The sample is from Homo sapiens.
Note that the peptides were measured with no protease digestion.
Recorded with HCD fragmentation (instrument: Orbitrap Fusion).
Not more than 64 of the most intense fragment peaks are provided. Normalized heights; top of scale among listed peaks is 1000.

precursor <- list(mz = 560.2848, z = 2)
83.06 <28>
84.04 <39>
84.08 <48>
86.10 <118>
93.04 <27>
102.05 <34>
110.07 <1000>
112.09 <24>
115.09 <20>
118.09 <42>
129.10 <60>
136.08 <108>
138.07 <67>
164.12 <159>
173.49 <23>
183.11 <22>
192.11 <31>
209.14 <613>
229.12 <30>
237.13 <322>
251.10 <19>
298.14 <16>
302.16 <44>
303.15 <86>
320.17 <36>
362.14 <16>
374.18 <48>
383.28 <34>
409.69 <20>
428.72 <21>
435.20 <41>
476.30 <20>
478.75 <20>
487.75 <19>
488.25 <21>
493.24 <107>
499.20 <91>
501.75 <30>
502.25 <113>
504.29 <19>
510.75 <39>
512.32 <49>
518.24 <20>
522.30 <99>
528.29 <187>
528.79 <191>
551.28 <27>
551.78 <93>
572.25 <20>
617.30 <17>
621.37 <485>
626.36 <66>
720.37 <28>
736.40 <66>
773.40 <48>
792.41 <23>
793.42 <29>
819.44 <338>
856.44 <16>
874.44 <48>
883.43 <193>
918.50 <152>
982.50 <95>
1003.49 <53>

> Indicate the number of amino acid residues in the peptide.
Its length is 9 residues.

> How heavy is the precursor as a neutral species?
1118.555 Da. Working: subtract the proton mass 1.00728 from the m/z, then multiply by 2.

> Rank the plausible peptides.
HVM[Oxidation]DYRALV 99%

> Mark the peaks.
| m/z | ion |
|---|---|
| 86.10 | imm L/I |
| 110.07 | imm H |
| 112.09 | imm R-NH3 |
| 118.09 | y1 |
| 136.08 | imm Y |
| 209.14 | a2 |
| 237.13 | b2 |
| 320.17 | b3-CH4SO |
| 362.14 | internal VM[Oxidation]D |
| 409.69 | b6++ |
| 435.20 | b4-CH4SO |
| 499.20 | b4 |
| 501.75 | b8++ |
| 504.29 | internal YRAL |
| 528.29 | precursor-CH4SO++ |
| 528.79 | precursor-CH4SO++ M+1 |
| 551.28 | precursor-H2O++ |
| 621.37 | y5 |
| 736.40 | y6 |
| 819.44 | y7-CH4SO |
| 883.43 | y7 |
| 918.50 | y8-CH4SO |
| 982.50 | y8 |
Likely also present: RLLENM[Oxidation]TEV (2+, m/z 560.79): b3 383.28, b4 512.32, b5 626.36, b6 773.40, b7 874.44, b8 1003.49